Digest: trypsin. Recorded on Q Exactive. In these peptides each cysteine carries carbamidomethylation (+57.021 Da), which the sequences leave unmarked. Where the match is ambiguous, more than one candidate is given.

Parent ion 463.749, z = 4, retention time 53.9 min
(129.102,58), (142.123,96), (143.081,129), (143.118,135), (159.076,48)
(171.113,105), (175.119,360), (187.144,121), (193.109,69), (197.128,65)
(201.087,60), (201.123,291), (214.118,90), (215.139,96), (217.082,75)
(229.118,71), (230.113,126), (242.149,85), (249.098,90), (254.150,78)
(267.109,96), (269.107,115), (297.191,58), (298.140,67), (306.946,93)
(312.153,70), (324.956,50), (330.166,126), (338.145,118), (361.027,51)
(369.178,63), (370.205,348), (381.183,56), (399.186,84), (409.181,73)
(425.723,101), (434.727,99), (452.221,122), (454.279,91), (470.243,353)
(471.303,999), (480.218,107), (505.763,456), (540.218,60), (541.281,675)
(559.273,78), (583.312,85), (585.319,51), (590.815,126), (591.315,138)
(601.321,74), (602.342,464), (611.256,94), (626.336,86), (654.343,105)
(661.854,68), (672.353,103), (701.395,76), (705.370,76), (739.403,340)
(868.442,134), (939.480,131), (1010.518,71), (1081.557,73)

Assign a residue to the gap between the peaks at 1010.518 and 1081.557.
The spacing comes out at 71.039. That corresponds to alanine (A), residue mass 71.037.

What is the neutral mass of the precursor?
Result 1850.967 Da; calc: (m/z − 1.00728) × 4.

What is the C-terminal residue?
Arginine, R.

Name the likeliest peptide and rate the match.
LTDLSAAVAAAEHMPAKR
Assignment confidence: very strong

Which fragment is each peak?
internal-AA 143.081; internal-AV-CO 143.118; internal-SA 159.076; internal-AV 171.113; y(1) 175.119; a(2) 187.144; b(2)-H2O 197.128; internal-AE 201.087; internal-LS 201.123; internal-AAA 214.118; b(2) 215.139; internal-TD 217.082; internal-DL 229.118; internal-SAA 230.113; internal-AAV 242.149; internal-EH-H2O 249.098; internal-EH 267.109; internal-HM 269.107; internal-PAK 297.191; b(3)-H2O 312.153; b(3) 330.166; internal-AEH 338.145; y(6)++ 370.205; internal-AAEH 409.181; y(7)-H2O++ 425.723; y(7)++ 434.727; y(4)-NH3 454.279; y(8)++ 470.243; y(4) 471.303; y(9)++ 505.763; y(10)++ 541.281; b(6)-H2O 583.312; y(5)-NH3 585.319; y(11)++ 590.815; y(11)++ isotope 591.315; b(6) 601.321; y(5) 602.342; y(12)++ 626.336; b(7)-H2O 654.343; y(13)++ 661.854; b(7) 672.353; y(14)++ 705.370; y(6) 739.403; y(7) 868.442; y(8) 939.480; y(9) 1010.518; y(10) 1081.557

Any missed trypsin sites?
1 left uncut: after K17.